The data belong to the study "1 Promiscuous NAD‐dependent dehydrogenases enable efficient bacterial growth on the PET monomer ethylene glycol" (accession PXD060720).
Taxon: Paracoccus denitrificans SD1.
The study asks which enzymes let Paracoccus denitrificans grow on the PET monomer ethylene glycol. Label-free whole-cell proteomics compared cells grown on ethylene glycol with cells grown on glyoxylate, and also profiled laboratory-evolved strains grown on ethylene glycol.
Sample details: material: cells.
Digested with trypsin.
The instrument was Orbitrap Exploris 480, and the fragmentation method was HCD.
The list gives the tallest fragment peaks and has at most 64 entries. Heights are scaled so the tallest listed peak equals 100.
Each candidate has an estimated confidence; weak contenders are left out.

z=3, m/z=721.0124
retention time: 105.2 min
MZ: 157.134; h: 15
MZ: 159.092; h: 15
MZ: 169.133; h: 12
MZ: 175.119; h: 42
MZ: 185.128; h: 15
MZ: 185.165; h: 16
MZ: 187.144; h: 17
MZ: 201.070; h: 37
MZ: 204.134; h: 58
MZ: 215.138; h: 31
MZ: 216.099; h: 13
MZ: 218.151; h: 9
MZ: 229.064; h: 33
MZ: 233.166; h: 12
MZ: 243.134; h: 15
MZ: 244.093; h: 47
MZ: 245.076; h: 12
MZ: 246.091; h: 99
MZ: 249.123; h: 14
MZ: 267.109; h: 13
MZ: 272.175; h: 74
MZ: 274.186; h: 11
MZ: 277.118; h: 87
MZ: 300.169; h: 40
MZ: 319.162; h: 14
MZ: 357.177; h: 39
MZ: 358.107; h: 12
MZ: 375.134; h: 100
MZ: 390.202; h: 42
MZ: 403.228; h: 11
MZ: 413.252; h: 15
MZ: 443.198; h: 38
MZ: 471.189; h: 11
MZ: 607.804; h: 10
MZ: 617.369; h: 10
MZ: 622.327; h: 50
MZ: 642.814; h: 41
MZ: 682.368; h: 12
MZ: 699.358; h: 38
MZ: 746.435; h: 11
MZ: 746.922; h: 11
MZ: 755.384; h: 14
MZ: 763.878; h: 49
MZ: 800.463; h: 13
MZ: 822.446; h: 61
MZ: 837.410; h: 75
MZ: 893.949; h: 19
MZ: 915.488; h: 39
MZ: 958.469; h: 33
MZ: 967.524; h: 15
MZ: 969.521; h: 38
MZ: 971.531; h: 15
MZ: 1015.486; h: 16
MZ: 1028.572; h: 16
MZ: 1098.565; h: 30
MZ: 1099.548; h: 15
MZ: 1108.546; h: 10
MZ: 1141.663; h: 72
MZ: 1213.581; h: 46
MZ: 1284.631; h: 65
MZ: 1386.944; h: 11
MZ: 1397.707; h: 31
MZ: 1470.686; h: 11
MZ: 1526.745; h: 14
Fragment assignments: b3 at 375.134, b2 at 246.091, internal FE at 277.118, y14++ at 837.410, y11 at 1284.631, y7 at 822.446, y2 at 204.134, y5 at 622.327, y13++ at 763.878, internal NE at 244.093, y10 at 1213.581, internal ELF at 390.202, y11++ at 642.814, internal NEL at 357.177, y8 at 969.521, y12++ at 699.358, y16++ at 958.469, b2-NH3 at 229.064, y12 at 1397.707, internal EL-CO at 215.138, y9 at 1098.565, y15++ at 893.949, y17++ at 1015.486, internal IA-CO at 157.134, internal IA at 185.128, internal EL at 243.134, y3 at 319.162, y13 at 1526.745, internal FT at 249.123, internal NE-CO at 216.099, b3-NH3 at 358.107, internal DE at 245.076, b4-NH3 at 471.189
Suggested sequence: MNELFEIADEFTVFRDGK (prob. 99%)
PTMs: none
Calculated monoisotopic mass: 2160.0198 Da
Error: -2.0 ppm
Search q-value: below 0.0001
Source protein: Ribose/galactose/methyl galactoside import ATP-binding protein (Pden_1683, A1B2N6)
Location: 210-227
Species: Paracoccus denitrificans
Order not shown by the fragments: T12-V13, F14-R15, G17-K18